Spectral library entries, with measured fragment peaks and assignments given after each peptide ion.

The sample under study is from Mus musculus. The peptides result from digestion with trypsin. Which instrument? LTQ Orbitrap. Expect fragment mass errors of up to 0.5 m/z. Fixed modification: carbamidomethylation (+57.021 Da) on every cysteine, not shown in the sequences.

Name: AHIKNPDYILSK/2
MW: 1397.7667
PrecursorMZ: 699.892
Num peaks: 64
209.18 23 b2+
304.29 15 b3-H2O+
322.25 70 b3+
496.43 21
512.96 11
526.84 21 b9++
546.59 19
564.52 20 b5+
569.51 18
570.44 15
584.73 15
585.61 11
596.17 18 y10++
623.40 39 y5+
624.62 19
626.53 46
627.56 19
634.52 13
635.58 11
639.43 11
648.09 11
656.14 11
663.16 13
664.54 27 y11++
666.63 55
668.20 37
669.38 14
670.36 21
671.56 19
672.44 12
676.81 23
677.81 16
678.80 20
680.58 35
681.36 49
682.56 100
683.86 14
685.10 19
686.90 12
688.03 22
689.47 65
690.17 79
691.04 46
691.76 41 precursor-NH3++
776.46 30 b7+
777.50 13 b7+ iso1
826.25 16
827.54 14
834.81 14
835.52 50 y7+
836.50 19 y7+ iso1
939.44 12 b8+
948.92 11
949.55 97 y8+
950.49 38 y8+ iso1
1052.25 17
1053.31 22
1077.50 88 y9+
1078.58 42 y9+ iso1
1165.67 30 b10+
1166.77 19 b10+ iso1
1190.13 17
1190.73 68 y10+
1191.54 32 y10+ iso1
Match confidence: 0.99

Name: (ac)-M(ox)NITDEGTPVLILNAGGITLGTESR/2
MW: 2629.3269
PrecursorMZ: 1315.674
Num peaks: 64
549.37 59 y5+
662.45 24 y6+
762.26 20 b6+
763.34 100 y7+
764.39 31 y7+ iso1
919.67 16
920.29 86 b8+
990.37 51 y10+
1061.75 24
1098.73 20
1116.04 25
1116.77 15
1175.57 24 y12+
1176.25 16
1205.98 20
1211.69 26
1221.26 24 y24++
1228.95 17
1234.94 16
1238.37 14
1257.73 19
1260.45 14
1262.23 19
1273.46 19
1278.22 18
1279.46 27
1280.56 62
1283.59 29
1284.80 33
1285.89 18
1288.57 75 y13+
1289.46 48 y13+ iso1
1290.13 21
1292.74 13
1293.47 19
1295.25 32
1296.46 34
1297.61 43
1298.29 61
1299.37 19
1301.37 45
1302.88 60
1342.13 33
1343.60 13
1401.73 46 y14+
1402.86 14 y14+ iso1
1454.95 18
1455.75 26 b13+
1504.91 17
1514.25 14
1514.90 23 y15+
1515.89 22 y15+ iso1
1622.57 16 b15-H2O+
1640.57 30 b15+
1641.47 34 b15+ iso1
1698.15 13
1710.74 68 y17+
1712.07 36
1754.71 16 b17+
1849.87 21 b18-H2O+
1867.02 56
1867.82 78 b18+
1868.65 57 b18+ iso1
1968.83 18 b19+
Match confidence: 0.99

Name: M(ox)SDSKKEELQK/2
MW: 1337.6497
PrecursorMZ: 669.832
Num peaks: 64
234.98 2
258.21 1
350.12 2 b3+
388.33 4 y3+
437.24 2
495.42 4 y8++
496.08 1
499.39 1
517.35 4 y4+
547.74 2
553.14 4
555.81 2
556.45 3
564.83 2
565.70 3
574.11 6
579.22 3
580.02 2
587.81 5
588.57 5
596.74 7
597.40 3
605.85 16
606.49 5
611.59 2
615.34 3
616.01 2
620.22 5
620.93 1
624.36 3
625.33 2
628.92 14
629.57 8
638.16 100
646.41 4 y5+
651.09 3
651.93 4
652.75 7
656.67 2
658.30 3
660.85 40 precursor-H2O++
661.56 20
693.32 1
774.44 6 y6+
775.48 3 y6+ iso1
804.43 2
822.55 2 b7+
843.43 1
887.51 2
902.53 2 y7+
903.72 1 y7+ iso1
951.42 5 b8+
952.57 2 b8+ iso1
989.52 7 y8+
990.58 3 y8+ iso1
1000.34 2
1001.53 1
1064.58 4 b9+
1065.48 2 b9+ iso1
1104.55 1
1128.49 1
1129.57 1
1192.52 3 b10+
1193.54 1 b10+ iso1
Match confidence: 0.99

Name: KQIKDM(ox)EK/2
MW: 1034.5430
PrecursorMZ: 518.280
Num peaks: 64
175.06 5
222.17 4
239.05 5
240.18 9 b2-NH3+
242.13 4
258.18 8 y2-H2O+
276.31 8 y2+
353.34 5 b3-NH3+
359.24 5
371.21 9
372.33 6
389.36 20
390.55 5
413.58 9
422.51 6
423.33 16 y3+
436.30 4
437.03 5
445.61 77 b7++ or y7-H2O++
446.39 16
454.30 30 y7++
454.95 13
459.90 4
465.43 5
468.61 5
469.42 8
473.17 8
474.35 9
477.17 18
478.02 16
481.45 5 b4-NH3+
482.23 8
483.39 10
484.18 6
485.48 4
486.35 73
487.13 30
492.50 5
498.72 17
499.44 52
500.50 69
501.49 28
502.22 6
508.61 15
509.59 100 precursor-H2O++
510.53 20
538.12 15 y4+
595.50 6 b5-H2O+
613.36 7 b5+
666.39 9 y5+
667.40 5 y5+ iso1
715.56 4
761.54 7 y6-H2O+
779.39 21 y6+
780.50 10 y6+ iso1
825.54 6
826.51 6
843.45 8
872.38 5 b7-NH3+
889.72 18
890.45 15 y7-NH3+
891.56 8 y7-NH3+ iso1
907.46 19 y7+
908.55 8 y7+ iso1
Match confidence: 0.99